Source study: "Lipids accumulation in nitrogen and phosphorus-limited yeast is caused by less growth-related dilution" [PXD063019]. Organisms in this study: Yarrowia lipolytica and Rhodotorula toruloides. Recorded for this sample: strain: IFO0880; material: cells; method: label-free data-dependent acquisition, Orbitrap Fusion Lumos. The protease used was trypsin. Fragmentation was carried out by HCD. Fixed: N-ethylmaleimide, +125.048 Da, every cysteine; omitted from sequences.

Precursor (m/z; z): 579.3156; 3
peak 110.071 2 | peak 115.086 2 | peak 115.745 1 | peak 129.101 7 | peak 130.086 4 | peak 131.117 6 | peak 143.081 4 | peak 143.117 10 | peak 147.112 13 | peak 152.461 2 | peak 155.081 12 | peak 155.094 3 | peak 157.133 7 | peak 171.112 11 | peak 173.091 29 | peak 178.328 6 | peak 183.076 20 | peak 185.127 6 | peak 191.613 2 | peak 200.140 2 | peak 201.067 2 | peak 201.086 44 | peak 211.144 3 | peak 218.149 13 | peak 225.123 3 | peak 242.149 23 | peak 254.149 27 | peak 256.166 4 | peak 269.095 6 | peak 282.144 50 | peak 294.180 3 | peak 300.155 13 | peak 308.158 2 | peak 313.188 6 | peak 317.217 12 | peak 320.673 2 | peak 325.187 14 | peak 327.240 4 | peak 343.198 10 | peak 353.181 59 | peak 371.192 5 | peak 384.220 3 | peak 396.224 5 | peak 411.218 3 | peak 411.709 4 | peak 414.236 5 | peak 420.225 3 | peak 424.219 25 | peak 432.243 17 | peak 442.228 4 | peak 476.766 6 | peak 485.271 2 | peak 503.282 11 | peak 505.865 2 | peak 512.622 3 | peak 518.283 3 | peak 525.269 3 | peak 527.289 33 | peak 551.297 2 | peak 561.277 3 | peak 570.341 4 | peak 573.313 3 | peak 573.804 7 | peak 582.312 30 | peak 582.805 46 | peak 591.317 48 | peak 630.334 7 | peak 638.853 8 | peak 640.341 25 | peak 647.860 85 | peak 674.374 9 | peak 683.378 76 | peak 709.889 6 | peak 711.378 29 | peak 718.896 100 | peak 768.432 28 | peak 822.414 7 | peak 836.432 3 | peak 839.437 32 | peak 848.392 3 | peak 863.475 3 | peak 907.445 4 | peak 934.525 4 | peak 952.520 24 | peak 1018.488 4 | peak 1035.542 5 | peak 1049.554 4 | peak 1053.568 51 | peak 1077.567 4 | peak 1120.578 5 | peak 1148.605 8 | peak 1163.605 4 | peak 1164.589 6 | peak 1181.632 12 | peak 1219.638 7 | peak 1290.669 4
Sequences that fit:
* EAVAALQTLQAHADVAK, very strong
Mods: none
Molecular formula: C75H126N22O25
Calculated mass: 1734.9264 Da
Precursor mass error: -0.8 ppm
Share of listed intensity explained: 85%
Cleavages seen: 15 of 16
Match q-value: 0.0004
Observed mass: 1734.925 Da
Stretches of unproven order: E1-A2
Assignments: y14 2+ = 718.896, y12 2+ = 647.860, b7 = 683.378, b4-H2O = 353.181, y10 = 1053.568, b3-H2O = 282.144, y11 2+ = 591.317, y11-NH3 2+ = 582.805, b2 = 201.086, y10 2+ = 527.289, y8 = 839.437, y11-H2O 2+ = 582.312, y7 = 711.378, a2 = 173.091, y15 2+ = 768.432, b5-H2O = 424.219, y6 = 640.341, y9 = 952.520, LQ internal = 242.149, b2-H2O = 183.076, y4 = 432.243, y2 = 218.149, b3 = 300.155, y1 = 147.112, y3 = 317.217, y11 = 1181.632, y5 = 503.282, AV internal = 171.112, a4 = 343.198, AV-CO internal = 143.117, y13-H2O 2+ = 674.374, y12-H2O 2+ = 638.853, y1-H2O = 129.101, AL-CO internal = 157.133, y8-NH3 = 822.414, y11-NH3 = 1164.589, y9 2+ = 476.766, ALQ internal = 313.188, AL internal = 185.127, y14-H2O 2+ = 709.889, y4-H2O = 414.236, b4 = 371.192, AAL internal = 256.166, y1-NH3 = 130.086, b5 = 442.228, y11-H2O = 1163.605, AA internal = 143.081, y8-NH3 2+ = 411.709, prec-H2O 3+ = 573.313, y10-H2O 2+ = 518.283, y8 2+ = 420.225, y15 3+ = 512.622, y8-H2O 2+ = 411.218, y6 2+ = 320.673, y5-H2O = 485.271, y2-H2O = 200.140, AA-CO internal = 115.086, immonium H = 110.071